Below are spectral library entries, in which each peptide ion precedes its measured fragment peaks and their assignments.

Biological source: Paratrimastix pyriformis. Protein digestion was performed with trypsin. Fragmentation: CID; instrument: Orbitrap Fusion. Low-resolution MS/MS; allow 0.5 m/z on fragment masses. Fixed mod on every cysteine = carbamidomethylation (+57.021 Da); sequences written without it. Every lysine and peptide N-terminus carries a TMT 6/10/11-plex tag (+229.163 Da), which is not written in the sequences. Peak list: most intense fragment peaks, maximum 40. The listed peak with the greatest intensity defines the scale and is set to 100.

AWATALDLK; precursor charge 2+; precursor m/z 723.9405
230.2 12
273.3 6 a1
301.3 16 b1
376.3 21 y1
459.3 7 a2
475.4 3
487.4 21 b2
489.3 100 y2
490.0 5
490.6 5
530.3 5 a3
558.3 21 b3
604.4 20 y3
615.4 3
641.2 4 b4-H2O
647.0 12
659.3 20 b4
674.7 5
697.9 6
702.2 10
712.3 11 b5-H2O
714.9 24 precursor-H2O 2+
717.4 12 y4
730.4 9 b5
753.4 4
788.5 17 y5
843.5 14 b6
889.6 28 y6
897.8 6
958.7 93 b7
960.7 34 y7
1071.8 11 b8
1146.8 27 y8
1217.8 9
1288.9 8
1289.9 6
1290.8 4
1291.9 19
1292.9 14
1293.9 3
ID confidence: 0.99

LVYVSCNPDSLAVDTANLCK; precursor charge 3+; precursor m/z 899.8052
376.3 13 y1
442.4 5 b2
536.2 37 y2
537.3 9 y2 13C
649.4 11 y3
673.8 5
682.7 6 b10 2+
704.5 16 b4
730.6 32 b11-H2O 2+
739.9 4 b11 2+
763.4 29 y4
764.5 10 y4 13C
775.1 56 b12 2+
817.3 4
824.3 12
824.9 18 b13 2+
834.5 12 y5
888.4 12
932.3 5
933.0 13
935.4 7 y6
936.7 4
958.9 14
959.7 26
968.4 5
1032.6 5 y7-H2O
1033.8 11
1050.6 20 y7
1051.6 11 y7 13C
1065.6 11 b7
1066.5 9 b7 13C
1073.4 5
1082.1 100
1132.7 4 y8-NH3
1149.6 6 y8
1150.7 5 y8 13C
1153.4 6
1161.9 9 b19 2+
1220.7 4 y9
1478.8 4
ID confidence: 0.99

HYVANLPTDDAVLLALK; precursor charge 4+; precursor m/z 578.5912
322.3 2
337.4 2
375.2 2
376.3 58 y1
377.4 8 y1 13C
407.9 5
423.0 3
423.9 2
444.8 3
447.2 2
450.1 2
464.3 17 b6 2+
471.2 3
488.3 2
489.3 39 y2
490.3 8 y2 13C
509.4 12
542.2 2
547.1 24
560.4 23 y3
561.5 4 y3 13C
569.7 4
584.7 32
602.4 2
608.5 100
631.3 2
646.2 63
673.4 6 y4
684.1 2
692.8 3
702.1 2
713.8 6
714.5 3
763.6 36 b12 2+
770.5 2
820.2 39 b13 2+
876.7 6 b14 2+
888.4 2
896.5 2
912.3 31 b15 2+
ID confidence: 0.99

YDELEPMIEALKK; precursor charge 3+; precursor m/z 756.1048
230.1 8
376.3 10 y1
393.2 5 b1
459.5 36 y4 2+
488.9 4 b6 2+
508.3 26 b2
509.4 9 b2 13C
523.8 6 y5 2+
580.6 10 y6 2+
637.3 18 b3
638.2 6 b3 13C
694.7 81 y8 2+
704.3 6
722.2 4
733.6 12 y2
734.6 6 y2 13C
750.3 10
815.7 13 y10 2+
816.4 5
846.6 9 y3
871.2 7 y11-H2O 2+
879.4 46 b5
880.6 62
917.7 9 y4
938.0 16 y12 2+ or b12-NH3 2+
946.6 19
955.3 6
1019.4 20
1046.7 16 y5
1047.8 23
1054.3 4
1055.0 28
1055.7 55
1056.9 100
1107.5 6 b7
1108.6 7
1349.7 5 b9
1350.8 7
1387.9 5 y8
1388.9 6 y8 13C
ID confidence: 0.99

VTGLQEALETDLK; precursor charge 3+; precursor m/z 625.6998
346.1 4
375.2 4
376.3 85 y1
377.4 9 y1 13C
408.8 5
429.2 24 b6 2+
464.9 59 b7 2+
489.3 62 y2
490.2 8 y2 13C
491.2 4
521.4 69 b8 2+
551.0 21
585.9 90 b9 2+
600.3 6 b4
604.3 33 y3
605.5 4 y3 13C
608.3 6
614.0 41
616.9 8
619.5 12
636.3 23 b10 2+
659.3 5
684.8 25 b11-H2O 2+
687.3 5 y4-H2O
693.9 48 b11 2+
705.5 32 y4
728.4 10 b5
741.1 9
750.4 100 b12 2+
751.8 5
816.6 23
834.5 13 y5
845.1 8
857.4 9 b6
914.3 7
915.5 4
928.6 27 b7
929.5 8
1041.7 14 b8
1042.8 6 b8 13C
ID confidence: 0.99